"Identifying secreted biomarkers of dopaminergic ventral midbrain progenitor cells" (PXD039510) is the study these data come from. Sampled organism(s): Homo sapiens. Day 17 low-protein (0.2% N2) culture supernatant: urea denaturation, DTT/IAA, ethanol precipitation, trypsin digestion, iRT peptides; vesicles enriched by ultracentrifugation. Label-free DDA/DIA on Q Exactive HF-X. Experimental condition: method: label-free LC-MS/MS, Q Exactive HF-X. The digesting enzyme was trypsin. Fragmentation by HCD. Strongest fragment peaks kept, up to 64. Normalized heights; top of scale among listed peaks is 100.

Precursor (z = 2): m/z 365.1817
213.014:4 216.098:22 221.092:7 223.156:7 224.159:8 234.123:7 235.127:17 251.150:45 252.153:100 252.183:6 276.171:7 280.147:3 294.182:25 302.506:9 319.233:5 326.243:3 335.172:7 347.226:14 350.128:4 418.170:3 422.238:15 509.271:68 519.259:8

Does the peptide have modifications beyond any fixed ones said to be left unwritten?
No modifications to list.

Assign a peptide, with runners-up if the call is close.
GYSGAFK
Estimated confidence: 95%

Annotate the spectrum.
216.098 = int SGA; 221.092 = b(2); 276.171 = y(2)-H2O; 294.182 = y(2); 418.170 = b(5)-H2O; 422.238 = y(4); 509.271 = y(5)

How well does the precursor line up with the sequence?
Taking 365.1819 as the calculated m/z, the error equals -0.7 ppm.

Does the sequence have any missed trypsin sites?
It has none.

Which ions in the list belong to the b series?
b2.